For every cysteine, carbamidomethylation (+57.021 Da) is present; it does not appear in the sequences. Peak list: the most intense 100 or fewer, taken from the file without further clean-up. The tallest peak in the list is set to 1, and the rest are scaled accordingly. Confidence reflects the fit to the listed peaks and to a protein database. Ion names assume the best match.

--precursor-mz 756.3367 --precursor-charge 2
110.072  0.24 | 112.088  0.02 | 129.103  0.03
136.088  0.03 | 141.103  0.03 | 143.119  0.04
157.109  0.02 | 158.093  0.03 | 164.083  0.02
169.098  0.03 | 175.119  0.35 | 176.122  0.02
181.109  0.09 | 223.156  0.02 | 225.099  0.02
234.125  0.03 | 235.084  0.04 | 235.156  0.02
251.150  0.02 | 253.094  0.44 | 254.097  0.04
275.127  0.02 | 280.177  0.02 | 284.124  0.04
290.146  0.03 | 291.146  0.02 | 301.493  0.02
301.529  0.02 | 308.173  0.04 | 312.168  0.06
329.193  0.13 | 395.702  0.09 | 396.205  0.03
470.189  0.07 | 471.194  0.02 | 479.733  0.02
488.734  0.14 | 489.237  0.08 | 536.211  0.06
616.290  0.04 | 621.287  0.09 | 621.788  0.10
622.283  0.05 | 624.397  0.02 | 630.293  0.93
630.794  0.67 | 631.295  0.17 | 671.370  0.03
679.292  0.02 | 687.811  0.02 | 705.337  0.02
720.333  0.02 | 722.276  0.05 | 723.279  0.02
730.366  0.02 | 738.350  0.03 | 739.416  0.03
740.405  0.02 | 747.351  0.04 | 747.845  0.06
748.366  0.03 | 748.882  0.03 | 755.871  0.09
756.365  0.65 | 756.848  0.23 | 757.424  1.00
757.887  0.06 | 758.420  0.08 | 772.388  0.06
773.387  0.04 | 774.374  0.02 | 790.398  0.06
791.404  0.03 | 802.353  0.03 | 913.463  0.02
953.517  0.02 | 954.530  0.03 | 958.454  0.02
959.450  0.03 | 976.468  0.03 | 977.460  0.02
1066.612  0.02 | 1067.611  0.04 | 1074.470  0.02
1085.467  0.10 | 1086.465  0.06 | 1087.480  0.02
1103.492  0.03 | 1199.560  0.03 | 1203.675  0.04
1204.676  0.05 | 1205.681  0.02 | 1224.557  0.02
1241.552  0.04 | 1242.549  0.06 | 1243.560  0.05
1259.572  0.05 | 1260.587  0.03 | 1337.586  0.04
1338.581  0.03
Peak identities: 175.119 [y1 +R] | 290.146 [y2 +D] | 790.398 [y6] | 395.702 [y6++] | 976.468 [y8 +AD] | 488.734 [y8++] | 1259.572 [y11 +PAD] | 630.293 [y11++] | 687.811 [y12++ +D] | 253.094 [b2 +HD] | 536.211 [b5 +PAD] | 722.276 [b7 +AD] | 157.109 [y1-H2O] | 158.093 [y1-NH3] | 772.388 [y6-H2O] | 958.454 [y8-H2O] | 479.733 [y8-H2O++] | 1074.470 [y9-NH3] | 1242.549 [y11-NH3] | 621.287 [y11-H2O++] | 679.292 [y12-NH3++] | 235.084 [b2-H2O] | 225.099 [a2] | 141.103 [int. PA-CO] | 169.098 [int. PA] | 284.124 [int. DPA] | 470.189 [int. PADAD] | 110.072 [imm. H] | 112.088 [imm. R-NH3] | 176.122 [y1 isotope] | 254.097 [b2 isotope] | 396.205 [y6++ isotope] | 471.194 [int. PADAD isotope] | 489.237 [y8++ isotope] | 621.788 [y11-H2O++ isotope] | 630.794 [y11++ isotope] | 631.295 [y11++ 2nd isotope] | 723.279 [b7 isotope] | 773.387 [y6-H2O isotope] | 791.404 [y6 isotope] | 1243.560 [y11-NH3 isotope] | 1260.587 [y11 isotope]
Best candidate: HDPADADWTGRDR - almost certain, 99%
PTMs: none
Elemental formula: C62H90N22O23
Error: +2.6 ppm
Cleavages seen: 6 of 12
Order taken from the database: P3-D5, A6-D7, W8-R11

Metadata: The sample comes from Streptomyces peucetius subsp. caesius. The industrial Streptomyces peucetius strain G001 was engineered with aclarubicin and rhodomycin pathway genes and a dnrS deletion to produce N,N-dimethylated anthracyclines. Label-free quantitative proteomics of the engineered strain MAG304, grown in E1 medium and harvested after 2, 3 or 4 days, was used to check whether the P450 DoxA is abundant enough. Peptides were generated by digestion with trypsin. MS/MS on Q Exactive HF, fragmentation by HCD.